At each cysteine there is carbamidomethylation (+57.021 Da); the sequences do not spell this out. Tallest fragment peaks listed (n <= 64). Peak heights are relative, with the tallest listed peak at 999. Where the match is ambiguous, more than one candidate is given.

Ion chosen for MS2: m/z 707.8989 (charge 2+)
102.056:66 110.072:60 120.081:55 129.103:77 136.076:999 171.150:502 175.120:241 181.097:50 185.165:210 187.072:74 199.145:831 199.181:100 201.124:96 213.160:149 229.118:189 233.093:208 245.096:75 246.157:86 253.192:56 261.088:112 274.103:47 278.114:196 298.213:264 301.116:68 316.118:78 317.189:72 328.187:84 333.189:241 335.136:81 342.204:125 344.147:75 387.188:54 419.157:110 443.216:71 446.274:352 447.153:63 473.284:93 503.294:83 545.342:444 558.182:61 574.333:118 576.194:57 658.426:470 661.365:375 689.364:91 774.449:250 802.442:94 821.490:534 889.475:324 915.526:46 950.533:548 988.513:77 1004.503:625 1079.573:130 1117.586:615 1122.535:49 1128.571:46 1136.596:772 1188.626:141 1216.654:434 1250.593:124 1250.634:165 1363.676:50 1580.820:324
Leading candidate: VVVLDDLSTGVAAR
Confidence: firm, 99%
Modifications: none; Theoretical neutral mass: 1413.7827 Da; Precursor mass error: +0.4 ppm; Intensity explained: 37%; Cleavages seen: 10 of 13; Protein match: UDP-glucose 4-epimerase (galE3, A0ABY3Z6Q0); Protein's organism: Streptomyces rimosus; Neutral mass: 1413.783 Da
Fragment annotation:
  171.15 a2
  175.12 y1
  199.15 b2
  246.16 y2
  298.21 b3
  328.19 int VLD
  344.15 int LDD
  443.22 int VLDD
  473.28 y5
  574.33 y6
  661.37 y7
  774.45 y8
  889.48 y9
  1004.50 y10
  1117.59 y11
  1216.65 y12

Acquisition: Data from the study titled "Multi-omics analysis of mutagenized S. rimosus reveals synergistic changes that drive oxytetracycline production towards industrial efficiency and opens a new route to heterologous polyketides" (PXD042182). Organism of origin: Streptomyces rimosus subsp. rimosus. The sample: material: cells. Peptides were produced with trypsin as the protease. Instrument | Q Exactive HF. Fragment m/z values are singly charged equivalents where a charge could be assigned, and as recorded otherwise.